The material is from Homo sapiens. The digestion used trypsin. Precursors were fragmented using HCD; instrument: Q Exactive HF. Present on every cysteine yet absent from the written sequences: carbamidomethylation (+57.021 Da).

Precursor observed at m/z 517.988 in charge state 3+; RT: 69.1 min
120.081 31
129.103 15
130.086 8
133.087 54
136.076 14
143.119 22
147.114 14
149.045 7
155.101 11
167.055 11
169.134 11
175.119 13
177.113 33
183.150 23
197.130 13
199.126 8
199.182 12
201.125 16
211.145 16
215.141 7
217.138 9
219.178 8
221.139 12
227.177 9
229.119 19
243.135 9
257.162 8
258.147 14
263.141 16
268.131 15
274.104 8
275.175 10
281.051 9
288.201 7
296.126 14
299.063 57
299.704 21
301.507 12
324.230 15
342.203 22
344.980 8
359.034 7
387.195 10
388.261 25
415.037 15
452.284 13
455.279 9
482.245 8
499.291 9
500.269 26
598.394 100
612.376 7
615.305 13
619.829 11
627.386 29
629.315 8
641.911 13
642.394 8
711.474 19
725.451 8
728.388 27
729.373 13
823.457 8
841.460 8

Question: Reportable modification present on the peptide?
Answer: No, nothing to report.

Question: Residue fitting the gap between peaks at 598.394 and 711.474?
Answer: The gap comes to 113.080. The residue that fits is leucine or isoleucine (L/I), residue mass 113.084.

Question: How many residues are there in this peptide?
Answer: 14 residues.

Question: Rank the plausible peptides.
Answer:
1. VELLSGEILPILQK (prob. 99%)

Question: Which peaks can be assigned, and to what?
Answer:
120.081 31 ?
129.103 15 y1-H2O+
130.086 8 y1-NH3+
133.087 54 ?
136.076 14 ?
143.119 22 ?
147.114 14 y1+
149.045 7 ?
155.101 11 ?
167.055 11 ?
169.134 11 ?
175.119 13 ?
177.113 33 ?
183.150 23 ?
197.130 13 ?
199.126 8 ?
199.182 12 ?
201.125 16 a2+
211.145 16 ?
215.141 7 ?
217.138 9 ?
219.178 8 ?
221.139 12 ?
227.177 9 ?
229.119 19 b2+
243.135 9 ?
257.162 8 y2-H2O+
258.147 14 y2-NH3+
263.141 16 ?
268.131 15 ?
274.104 8 int(SGE)
275.175 10 y2+
281.051 9 ?
288.201 7 ?
296.126 14 ?
299.063 57 ?
299.704 21 y5++
301.507 12 ?
324.230 15 int(ILP)
342.203 22 b3+
344.980 8 ?
359.034 7 ?
387.195 10 ?
388.261 25 y3+
415.037 15 ?
452.284 13 ?
455.279 9 b4+
482.245 8 ?
499.291 9 ?
500.269 26 ?
598.394 100 y5+
612.376 7 ?
615.305 13 ?
619.829 11 ?
627.386 29 ?
629.315 8 ?
641.911 13 ?
642.394 8 ?
711.474 19 y6+
725.451 8 ?
728.388 27 b7+
729.373 13 ?
823.457 8 b8-H2O+
841.460 8 b8+

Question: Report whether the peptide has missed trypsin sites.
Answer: No.

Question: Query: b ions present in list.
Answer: b2, b3, b4, b7 and b8.

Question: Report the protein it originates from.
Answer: Peroxisomal acyl-coenzyme A oxidase 2 (ACOX2, Q99424), residues 298 to 311.